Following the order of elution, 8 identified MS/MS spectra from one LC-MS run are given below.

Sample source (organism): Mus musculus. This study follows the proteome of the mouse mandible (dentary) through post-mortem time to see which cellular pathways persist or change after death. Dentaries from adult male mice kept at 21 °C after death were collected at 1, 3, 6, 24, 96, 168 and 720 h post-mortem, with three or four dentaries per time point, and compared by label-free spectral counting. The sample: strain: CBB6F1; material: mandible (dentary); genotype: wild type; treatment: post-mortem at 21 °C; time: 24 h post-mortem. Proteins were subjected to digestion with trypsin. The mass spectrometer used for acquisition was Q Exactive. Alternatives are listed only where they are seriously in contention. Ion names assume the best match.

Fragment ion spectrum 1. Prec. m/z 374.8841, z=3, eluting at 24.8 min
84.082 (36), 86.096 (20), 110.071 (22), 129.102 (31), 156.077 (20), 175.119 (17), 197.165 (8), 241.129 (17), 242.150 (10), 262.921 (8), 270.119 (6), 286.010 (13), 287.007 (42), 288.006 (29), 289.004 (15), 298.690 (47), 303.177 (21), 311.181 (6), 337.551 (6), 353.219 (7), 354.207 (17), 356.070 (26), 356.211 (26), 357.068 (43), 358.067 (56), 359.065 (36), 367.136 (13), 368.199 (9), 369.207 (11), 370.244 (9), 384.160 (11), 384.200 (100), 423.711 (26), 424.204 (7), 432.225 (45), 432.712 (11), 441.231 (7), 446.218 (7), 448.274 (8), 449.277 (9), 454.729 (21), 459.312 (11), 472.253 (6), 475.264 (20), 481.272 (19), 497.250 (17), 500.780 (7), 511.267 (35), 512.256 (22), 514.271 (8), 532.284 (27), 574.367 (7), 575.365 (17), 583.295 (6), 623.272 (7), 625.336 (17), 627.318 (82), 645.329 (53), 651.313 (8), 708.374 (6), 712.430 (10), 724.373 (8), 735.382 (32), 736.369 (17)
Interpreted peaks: 84.082 [K-NH3 immonium]; 86.096 [L/I immonium]; 110.071 [H immonium]; 156.077 [y1+]; 270.119 [y2+]; 353.219 [b3-NH3+]; 367.136 [y3-NH3+]; 369.207 [prec-NH3+++]; 370.244 [b3+]; 384.160 [y3+]; 432.712 [y7-NH3++]; 441.231 [y7++]; 481.272 [b4-NH3+]; 512.256 [y4+]; 625.336 [y5+]; 736.369 [y6-NH3+]
Best candidate: KIQQLKNNH
Certainty: 0.99
Modified residues: none
Mass error: -0.1 ppm
Matched intensity: 19%
Cleavages seen: 7 of 8
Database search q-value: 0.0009
Species: Mus musculus

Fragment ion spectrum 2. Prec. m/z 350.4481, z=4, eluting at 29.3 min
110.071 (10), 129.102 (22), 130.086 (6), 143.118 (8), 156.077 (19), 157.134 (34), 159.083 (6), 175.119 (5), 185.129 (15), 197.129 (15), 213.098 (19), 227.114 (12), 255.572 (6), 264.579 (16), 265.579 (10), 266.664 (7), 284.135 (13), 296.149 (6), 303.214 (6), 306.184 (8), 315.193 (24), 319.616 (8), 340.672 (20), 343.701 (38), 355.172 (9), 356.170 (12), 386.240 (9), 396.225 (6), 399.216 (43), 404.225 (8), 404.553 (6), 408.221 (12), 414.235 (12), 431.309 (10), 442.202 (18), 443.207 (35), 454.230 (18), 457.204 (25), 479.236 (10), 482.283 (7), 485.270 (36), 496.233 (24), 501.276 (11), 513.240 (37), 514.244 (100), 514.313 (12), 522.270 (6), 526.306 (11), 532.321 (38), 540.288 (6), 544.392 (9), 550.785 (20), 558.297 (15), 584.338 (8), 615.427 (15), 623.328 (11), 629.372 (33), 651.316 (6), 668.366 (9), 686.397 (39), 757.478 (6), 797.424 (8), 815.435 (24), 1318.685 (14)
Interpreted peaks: 129.102 [y1-H2O+]; 130.086 [y1-NH3+]; 143.118 [a2+]; 266.664 [y5++]; 306.184 [y6-H2O++]; 315.193 [y6++]; 343.701 [y7++]; 399.216 [y8-H2O++]; 408.221 [y8++]; 414.235 [internal-VKGE]; 454.230 [b10-NH3++]; 485.270 [b5+]; 514.313 [y5-H2O+]; 522.270 [y10++]; 532.321 [y5+]; 550.785 [y11++]; 584.338 [b6+]; 629.372 [y6+]; 686.397 [y7+]; 797.424 [y8-H2O+]; 815.435 [y8+]
Best candidate: AVKGEVEGPGRATK
Certainty: 0.99
Modified residues: none
Mass error: +0.4 ppm
Matched intensity: 39%
Cleavages seen: 7 of 13
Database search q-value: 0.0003
Species: Mus musculus

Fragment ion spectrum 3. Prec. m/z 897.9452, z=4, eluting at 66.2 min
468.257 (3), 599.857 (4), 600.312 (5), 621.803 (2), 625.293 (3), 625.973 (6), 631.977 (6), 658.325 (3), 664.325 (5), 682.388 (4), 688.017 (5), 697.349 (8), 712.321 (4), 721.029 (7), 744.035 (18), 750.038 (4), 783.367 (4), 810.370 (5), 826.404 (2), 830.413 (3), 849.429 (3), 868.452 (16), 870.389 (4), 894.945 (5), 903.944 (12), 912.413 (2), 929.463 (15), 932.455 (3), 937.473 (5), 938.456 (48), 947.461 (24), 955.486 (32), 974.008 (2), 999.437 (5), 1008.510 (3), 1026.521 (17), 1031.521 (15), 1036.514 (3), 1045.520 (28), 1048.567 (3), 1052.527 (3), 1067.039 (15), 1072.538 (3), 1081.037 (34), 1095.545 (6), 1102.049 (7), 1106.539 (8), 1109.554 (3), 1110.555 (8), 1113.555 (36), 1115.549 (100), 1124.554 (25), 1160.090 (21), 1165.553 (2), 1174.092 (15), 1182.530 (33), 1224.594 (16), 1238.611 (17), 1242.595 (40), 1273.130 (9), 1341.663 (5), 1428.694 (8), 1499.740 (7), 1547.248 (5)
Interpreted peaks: 468.257 [y4+]; 621.803 [y12++]; 631.977 [b16+++]; 664.325 [b17+++]; 682.388 [y6+]; 697.349 [b18+++]; 721.029 [b19+++]; 750.038 [b20+++]; 830.413 [b14++]; 868.452 [y8+]; 894.945 [b15-H2O++]; 903.944 [b15++]; 937.473 [y9-H2O+]; 938.456 [y9-NH3+]; 947.461 [b16++]; 955.486 [y9+]; 1008.510 [y10-H2O+]; 1026.521 [y10+]; 1036.514 [b18-H2O++]; 1045.520 [b18++]; 1081.037 [b19++]; 1095.545 [y11-H2O+]; 1113.555 [y11+]; 1115.549 [b20-H2O++]; 1124.554 [b20++]; 1174.092 [b21++]; 1182.530 [b10+]; 1224.594 [y12-H2O+]; 1238.611 [b22++]; 1242.595 [y12+]; 1273.130 [b23-H2O++]; 1341.663 [y13+]; 1428.694 [y14+]; 1499.740 [y15+]
Best candidate: GLSDHRTYHDLRHAFSPVASVESASGETLHSPK
Certainty: 0.90
Modified residues: none
Mass error: +0.3 ppm
Matched intensity: 76%
Cleavages seen: 15 of 32
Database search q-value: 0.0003
Species: Mus musculus

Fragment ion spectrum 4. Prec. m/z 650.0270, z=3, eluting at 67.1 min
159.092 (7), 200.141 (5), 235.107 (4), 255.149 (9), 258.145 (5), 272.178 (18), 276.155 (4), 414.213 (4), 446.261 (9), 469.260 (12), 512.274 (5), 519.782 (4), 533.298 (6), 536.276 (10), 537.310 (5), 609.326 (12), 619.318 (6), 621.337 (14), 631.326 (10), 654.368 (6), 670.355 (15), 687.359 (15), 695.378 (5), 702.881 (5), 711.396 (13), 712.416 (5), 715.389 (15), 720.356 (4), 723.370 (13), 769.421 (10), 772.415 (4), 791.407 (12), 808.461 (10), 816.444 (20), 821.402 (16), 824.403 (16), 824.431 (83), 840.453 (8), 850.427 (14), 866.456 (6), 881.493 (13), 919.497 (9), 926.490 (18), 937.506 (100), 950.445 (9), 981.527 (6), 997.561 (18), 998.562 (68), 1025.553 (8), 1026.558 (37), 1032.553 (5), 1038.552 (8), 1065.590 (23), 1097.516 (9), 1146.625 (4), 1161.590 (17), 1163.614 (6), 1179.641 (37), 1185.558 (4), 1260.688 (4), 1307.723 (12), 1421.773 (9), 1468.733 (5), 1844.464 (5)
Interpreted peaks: 159.092 [W immonium]; 258.145 [y2-H2O+]; 272.178 [a2+]; 276.155 [y2+]; 414.213 [b3+]; 446.261 [y4+]; 469.260 [y8++]; 533.298 [y9++]; 609.326 [y5+]; 654.368 [y11++]; 702.881 [y12-NH3++]; 711.396 [y12++]; 723.370 [y6+]; 769.421 [b6+]; 816.444 [y14-NH3++]; 824.403 [y7+]; 866.456 [b7-NH3+]; 881.493 [y15++]; 919.497 [y8-H2O+]; 937.506 [y8+]; 1065.590 [y9+]; 1179.641 [y10+]; 1307.723 [y11+]; 1421.773 [y12+]
Best candidate: WINLNKNKITNYGIEK
Certainty: 0.99
Modified residues: none
Mass error: +0.7 ppm
Matched intensity: 42%
Cleavages seen: 12 of 15
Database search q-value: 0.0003
Species: Mus musculus

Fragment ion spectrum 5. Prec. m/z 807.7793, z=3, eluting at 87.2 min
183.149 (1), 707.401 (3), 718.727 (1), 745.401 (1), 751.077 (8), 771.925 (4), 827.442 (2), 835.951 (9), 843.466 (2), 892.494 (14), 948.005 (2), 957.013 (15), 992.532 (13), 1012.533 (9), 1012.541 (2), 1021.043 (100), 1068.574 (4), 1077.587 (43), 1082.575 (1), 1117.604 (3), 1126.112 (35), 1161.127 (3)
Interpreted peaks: 707.401 [y12++]; 718.727 [y19+++]; 751.077 [y20+++]; 771.925 [y13++]; 827.442 [y14-NH3++]; 835.951 [y14++]; 843.466 [y7+]; 892.494 [y15++]; 948.005 [y16-H2O++]; 957.013 [y16++]; 992.532 [y17++]; 1012.533 [y18-NH3++]; 1021.043 [y18++]; 1068.574 [y19-H2O++]; 1077.587 [y19++]; 1117.604 [y20-NH3++]; 1126.112 [y20++]
Best candidate: VAPLGAELQESARQKLQELQGR
Certainty: 0.90
Modified residues: none
Mass error: +1.0 ppm
Matched intensity: 97%
Cleavages seen: 10 of 21
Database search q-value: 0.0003
Species: Mus musculus

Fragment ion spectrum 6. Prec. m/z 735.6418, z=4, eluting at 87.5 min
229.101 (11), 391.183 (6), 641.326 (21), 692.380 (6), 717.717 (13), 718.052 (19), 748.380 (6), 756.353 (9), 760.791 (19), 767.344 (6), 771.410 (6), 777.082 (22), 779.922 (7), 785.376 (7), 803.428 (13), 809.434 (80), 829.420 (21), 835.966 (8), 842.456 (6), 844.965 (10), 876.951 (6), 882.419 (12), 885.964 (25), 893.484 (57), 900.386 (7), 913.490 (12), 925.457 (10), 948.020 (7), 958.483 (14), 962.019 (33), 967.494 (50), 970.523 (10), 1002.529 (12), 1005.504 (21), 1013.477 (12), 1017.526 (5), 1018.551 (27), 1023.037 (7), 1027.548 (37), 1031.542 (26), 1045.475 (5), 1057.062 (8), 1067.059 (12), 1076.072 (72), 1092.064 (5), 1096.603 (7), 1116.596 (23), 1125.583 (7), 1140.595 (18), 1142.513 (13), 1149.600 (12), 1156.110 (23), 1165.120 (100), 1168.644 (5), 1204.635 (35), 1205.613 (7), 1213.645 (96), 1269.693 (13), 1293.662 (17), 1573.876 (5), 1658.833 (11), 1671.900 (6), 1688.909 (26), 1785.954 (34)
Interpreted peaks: 229.101 [internal-PM]; 391.183 [y3+]; 641.326 [y5+]; 756.353 [y6+]; 777.082 [y19+++]; 809.434 [y20+++]; 829.420 [y13++]; 842.456 [y21+++]; 876.951 [y14-H2O++]; 885.964 [y14++]; 958.483 [y15-H2O++]; 967.494 [y15++]; 1023.037 [y16-NH3++]; 1027.548 [b18-NH3++]; 1031.542 [y16++]; 1116.596 [y18++]; 1156.110 [y19-H2O++]; 1165.120 [y19++]; 1204.635 [y20-H2O++]; 1213.645 [y20++]
Best candidate: SVPMVPPGIKYLYLRNNQIDHIDEK
Certainty: 0.90
Modified residues: none
Mass error: +0.2 ppm
Matched intensity: 50%
Cleavages seen: 11 of 24
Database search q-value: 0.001
Species: Mus musculus

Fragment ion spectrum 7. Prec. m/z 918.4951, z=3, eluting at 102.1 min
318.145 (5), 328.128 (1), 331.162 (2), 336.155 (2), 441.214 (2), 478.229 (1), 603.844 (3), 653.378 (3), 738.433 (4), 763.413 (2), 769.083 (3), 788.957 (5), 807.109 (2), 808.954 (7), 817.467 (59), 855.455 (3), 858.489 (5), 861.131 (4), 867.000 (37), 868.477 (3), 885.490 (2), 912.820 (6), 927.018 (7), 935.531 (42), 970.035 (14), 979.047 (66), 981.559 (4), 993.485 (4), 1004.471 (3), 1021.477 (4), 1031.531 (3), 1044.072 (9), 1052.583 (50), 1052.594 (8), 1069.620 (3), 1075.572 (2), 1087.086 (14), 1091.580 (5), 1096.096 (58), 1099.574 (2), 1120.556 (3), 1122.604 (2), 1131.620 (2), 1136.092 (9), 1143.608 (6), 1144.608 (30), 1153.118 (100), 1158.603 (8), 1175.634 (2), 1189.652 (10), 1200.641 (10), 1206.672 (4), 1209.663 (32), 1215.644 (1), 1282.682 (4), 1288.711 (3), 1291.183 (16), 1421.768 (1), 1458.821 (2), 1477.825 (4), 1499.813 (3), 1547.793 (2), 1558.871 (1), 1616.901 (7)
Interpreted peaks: 318.145 [b3-H2O+]; 336.155 [b3+]; 478.229 [internal-YLNS]; 603.844 [y11++]; 653.378 [y12++]; 738.433 [y14++]; 788.957 [y15++]; 808.954 [y16-NH3++]; 817.467 [y16++]; 858.489 [y17-NH3++]; 861.131 [y24+++]; 867.000 [y17++]; 868.477 [y8-NH3+]; 885.490 [y8+]; 912.820 [prec-NH3+++]; 927.018 [y18-NH3++]; 935.531 [y18++]; 970.035 [y19-H2O++]; 979.047 [y19++]; 981.559 [y9-NH3+]; 993.485 [a9+]; 1021.477 [b9+]; 1044.072 [y20-NH3++]; 1052.583 [y20++]; 1052.594 [y10-NH3+]; 1069.620 [y10+]; 1087.086 [y21-H2O++]; 1096.096 [y21++]; 1120.556 [b10+]; 1144.608 [y22-NH3++]; 1153.118 [y22++]; 1189.652 [y11-NH3+]; 1200.641 [y23-H2O++]; 1206.672 [y11+]; 1209.663 [y23++]; 1282.682 [y24-NH3++]; 1288.711 [y12-NH3+]; 1291.183 [y24++]; 1458.821 [y14-NH3+]; 1547.793 [b15+]; 1616.901 [y16-NH3+]
Best candidate: ATYLNSFSHVGTGIVHAINNVVRGAR
Certainty: 0.99
Modified residues: none
Mass error: +4.1 ppm
Matched intensity: 90%
Cleavages seen: 15 of 25
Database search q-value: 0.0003
Species: Mus musculus

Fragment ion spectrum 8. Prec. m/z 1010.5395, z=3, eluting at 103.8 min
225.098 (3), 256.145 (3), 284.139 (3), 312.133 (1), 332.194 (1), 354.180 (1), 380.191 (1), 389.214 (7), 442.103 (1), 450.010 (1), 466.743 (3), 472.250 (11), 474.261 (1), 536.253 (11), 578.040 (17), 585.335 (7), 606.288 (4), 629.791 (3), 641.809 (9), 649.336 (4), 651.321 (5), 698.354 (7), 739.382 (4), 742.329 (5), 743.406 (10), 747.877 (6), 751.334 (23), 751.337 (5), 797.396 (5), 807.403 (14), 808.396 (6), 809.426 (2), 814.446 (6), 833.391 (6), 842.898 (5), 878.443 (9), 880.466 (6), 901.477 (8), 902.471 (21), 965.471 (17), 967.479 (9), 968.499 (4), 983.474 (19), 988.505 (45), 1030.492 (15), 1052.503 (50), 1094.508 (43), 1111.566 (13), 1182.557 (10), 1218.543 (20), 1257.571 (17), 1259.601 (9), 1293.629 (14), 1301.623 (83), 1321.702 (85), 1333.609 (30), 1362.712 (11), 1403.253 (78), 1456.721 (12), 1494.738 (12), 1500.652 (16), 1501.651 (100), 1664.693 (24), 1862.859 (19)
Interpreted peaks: 225.098 [b2+]; 284.139 [a3+]; 312.133 [b3+]; 606.288 [b11++]; 641.809 [b12++]; 698.354 [b13++]; 739.382 [b14-NH3++]; 747.877 [b14++]; 797.396 [y6+]; 965.471 [y7-H2O+]; 983.474 [y7+]; 1111.566 [y8+]; 1321.702 [y10+]; 1362.712 [b24-H2O++]; 1403.253 [y24++]; 1494.738 [b14+]
Best candidate: SHSQAINTDRTALVLTPLKWYQSMIR
Certainty: 0.90
Modified residues: none
Mass error: +1.7 ppm
Matched intensity: 28%
Cleavages seen: 10 of 25
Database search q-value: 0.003
Species: Mus musculus